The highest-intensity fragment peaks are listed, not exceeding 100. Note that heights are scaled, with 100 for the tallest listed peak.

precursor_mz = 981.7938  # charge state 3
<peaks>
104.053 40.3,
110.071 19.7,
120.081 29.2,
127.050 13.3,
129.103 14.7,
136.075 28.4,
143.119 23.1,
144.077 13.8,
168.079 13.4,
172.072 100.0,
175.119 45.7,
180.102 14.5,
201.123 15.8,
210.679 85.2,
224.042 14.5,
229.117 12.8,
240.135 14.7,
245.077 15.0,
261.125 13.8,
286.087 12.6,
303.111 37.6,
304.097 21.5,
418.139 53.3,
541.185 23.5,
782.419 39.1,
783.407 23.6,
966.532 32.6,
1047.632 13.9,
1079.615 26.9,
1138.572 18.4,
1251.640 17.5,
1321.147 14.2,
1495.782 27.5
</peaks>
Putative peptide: NGMDLADEVGDETTGDMLLAIHQNIE[+14.0157]K
Confidence: 0.35
Measured neutral mass: 2942.360 Da
Ions assigned: 104.053: Imm-M | 110.071: Imm-H | 129.103: y1-H2O | 144.077: a2 | 172.072: b2 | 201.123: DL-CO internal | 229.117: DL internal | 245.077: DE internal | 286.087: b3-NH3 | 303.111: b3 | 304.097: GMD internal | 418.139: b4 | 782.419: y6 | 966.532: y8 | 1079.615: y9 | 1321.147: y24²⁺ | 1495.782: y13

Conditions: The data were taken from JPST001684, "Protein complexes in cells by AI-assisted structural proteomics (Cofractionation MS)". The biological source of the sample is Bacillus subtilis subsp. subtilis str. 168. Sample conditions: strain: 168. Protease used: trypsin. The instrument in this experiment was Q Exactive.